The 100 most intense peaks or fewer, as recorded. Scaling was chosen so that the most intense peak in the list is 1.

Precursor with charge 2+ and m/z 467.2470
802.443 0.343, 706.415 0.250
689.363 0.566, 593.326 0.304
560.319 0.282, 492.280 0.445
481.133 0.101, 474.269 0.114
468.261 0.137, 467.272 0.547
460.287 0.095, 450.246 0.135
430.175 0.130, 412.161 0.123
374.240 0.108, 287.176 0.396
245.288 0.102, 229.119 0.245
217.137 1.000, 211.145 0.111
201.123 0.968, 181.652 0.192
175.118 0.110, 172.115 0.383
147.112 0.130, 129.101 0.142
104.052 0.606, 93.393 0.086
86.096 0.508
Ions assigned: y1 = 147.112 | y3 = 374.240 | y4 = 560.319 | y5 = 689.363 | y6 = 802.443 | y1-H2O = 129.101 | a2 = 217.137 | EWN-H2O internal = 412.161 | EWN internal = 430.175 | imm L/I = 86.096 | imm M = 104.052
Rank 1: MLEWNLK (confidence 0.98)
PTMs: none
Elemental formula: C43H68N10O11S
Cleavages seen: 5 of 6
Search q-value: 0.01
Taxon: Arabidopsis thaliana
Neutral mass: 932.479 Da

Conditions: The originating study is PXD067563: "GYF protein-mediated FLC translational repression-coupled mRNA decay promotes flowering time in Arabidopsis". Sample origin: Arabidopsis thaliana. Cleavage enzyme: trypsin. Tandem mass spectra were obtained on Orbitrap Eclipse by means of HCD fragmentation.